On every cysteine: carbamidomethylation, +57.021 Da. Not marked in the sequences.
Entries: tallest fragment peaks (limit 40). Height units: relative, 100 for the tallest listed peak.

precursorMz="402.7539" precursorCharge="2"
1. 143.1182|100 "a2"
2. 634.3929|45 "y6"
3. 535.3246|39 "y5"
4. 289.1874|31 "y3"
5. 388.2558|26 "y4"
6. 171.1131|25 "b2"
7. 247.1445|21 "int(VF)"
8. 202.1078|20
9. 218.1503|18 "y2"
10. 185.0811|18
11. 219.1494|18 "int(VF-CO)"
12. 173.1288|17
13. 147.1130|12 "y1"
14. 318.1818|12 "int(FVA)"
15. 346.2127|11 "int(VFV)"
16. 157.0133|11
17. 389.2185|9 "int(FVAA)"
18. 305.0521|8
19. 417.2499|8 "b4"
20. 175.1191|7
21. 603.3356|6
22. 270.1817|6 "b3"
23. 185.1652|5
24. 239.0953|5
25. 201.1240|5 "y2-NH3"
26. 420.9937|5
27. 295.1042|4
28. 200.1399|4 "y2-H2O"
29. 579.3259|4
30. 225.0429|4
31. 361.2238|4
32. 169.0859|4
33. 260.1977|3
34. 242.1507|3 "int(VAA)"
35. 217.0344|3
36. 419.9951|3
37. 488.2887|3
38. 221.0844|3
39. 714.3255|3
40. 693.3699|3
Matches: {"GIVFVAAK": 0.99}
Chemical formula: C39H65N9O9 | Monoisotopic mass: 803.4905 Da | Observed mass: 803.493 Da | Termini: one end was not made by the enzyme | Residues the ladder does not order: G1-I2

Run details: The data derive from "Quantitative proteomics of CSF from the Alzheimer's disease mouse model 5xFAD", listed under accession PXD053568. The sample originates from Mus musculus. Sample conditions: material: cerebrospinal fluid. Proteins were cut into peptides with trypsin. Fragmentation: HCD; instrument: Q Exactive HF.